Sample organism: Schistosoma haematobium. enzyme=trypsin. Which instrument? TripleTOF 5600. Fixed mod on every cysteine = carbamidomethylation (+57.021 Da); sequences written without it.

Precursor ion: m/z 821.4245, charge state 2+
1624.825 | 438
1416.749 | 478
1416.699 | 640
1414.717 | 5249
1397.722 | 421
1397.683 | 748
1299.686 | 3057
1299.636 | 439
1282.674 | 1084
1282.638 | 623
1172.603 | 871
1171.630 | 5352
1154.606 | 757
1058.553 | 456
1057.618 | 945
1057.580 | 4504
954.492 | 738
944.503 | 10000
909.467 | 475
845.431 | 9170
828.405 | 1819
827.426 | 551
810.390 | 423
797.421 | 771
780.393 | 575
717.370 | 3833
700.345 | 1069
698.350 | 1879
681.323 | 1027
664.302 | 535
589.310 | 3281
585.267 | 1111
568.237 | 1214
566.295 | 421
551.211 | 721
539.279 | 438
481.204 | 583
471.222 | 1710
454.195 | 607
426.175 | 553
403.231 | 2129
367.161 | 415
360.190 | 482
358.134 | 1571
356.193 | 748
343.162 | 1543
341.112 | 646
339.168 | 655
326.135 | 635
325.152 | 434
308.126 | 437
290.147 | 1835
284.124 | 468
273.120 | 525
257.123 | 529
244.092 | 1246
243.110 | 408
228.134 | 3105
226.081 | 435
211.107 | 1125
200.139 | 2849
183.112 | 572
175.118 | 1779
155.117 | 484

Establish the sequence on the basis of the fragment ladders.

Neutral precursor mass: 1640.834 Da, from m/z 821.4245 at charge 2+.

y ions in order from the C-terminus, measured from water plus a proton (19.018):
y1 175.118: +156.100 = R
y2 290.147: +115.029 = D
y3 403.231: +113.084 = L/I
y4 589.310: +186.079 = W
y5 717.370: +128.060 = Q
y6 845.431: +128.061 = Q
y7 944.503: +99.072 = V
y8 1057.580: +113.077 = L/I
y9 1171.630: +114.050 = N
y10 1299.686: +128.056 = Q
y11 1414.717: +115.031 = D
What remains between the final y ion and the whole peptide (MH+)? 227.12 = tentatively A + R, or L/I + N, or Q + V, order unknown

b-ion ladder, read starting at the N-terminus, from a single proton (1.007):
b2 228.134: +227.127 = tentatively A + R, or L/I + N, or Q + V, order unknown
b3 343.162: +115.028 = D
b4 471.222: +128.060 = Q
b5 585.267: +114.045 = N
b6 698.350: +113.083 = L/I
b7 797.421: +99.071 = V

Result: <227.127>DQNLVQQWLDR, incomplete where a mass is shown. L is written for L/I.

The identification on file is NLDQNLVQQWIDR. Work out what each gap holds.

NL accounts for the 227.127 gap (calc. 227.127).
Peptide mass: 1640.827 Da (calculated).

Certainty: 99%
Explained peaks: 944.503 y7, 845.431 y6, 1171.630 y9, 1414.717 y11, 1057.580 y8, 717.370 y5, 589.310 y4, 228.134 b2, 1299.686 y10, 200.139 a2, 403.231 y3, 698.350 b6, 290.147 y2, 828.405 y6-NH3, 175.118 y1, 471.222 b4, 343.162 b3, 244.092 internal DQ, 568.237 b5-NH3, 211.107 b2-NH3, 585.267 b5, 700.345 y5-NH3, 681.323 b6-NH3, 797.421 b7, 1154.606 y9-NH3, 1397.683 y11-NH3, 356.193 internal QNL, 326.135 b3-NH3, 1282.638 y10-NH3, 454.195 b4-NH3, 780.393 b7-NH3, 827.426 y6-H2O, 273.120 y2-NH3, 325.152 b3-H2O, 243.110 internal QN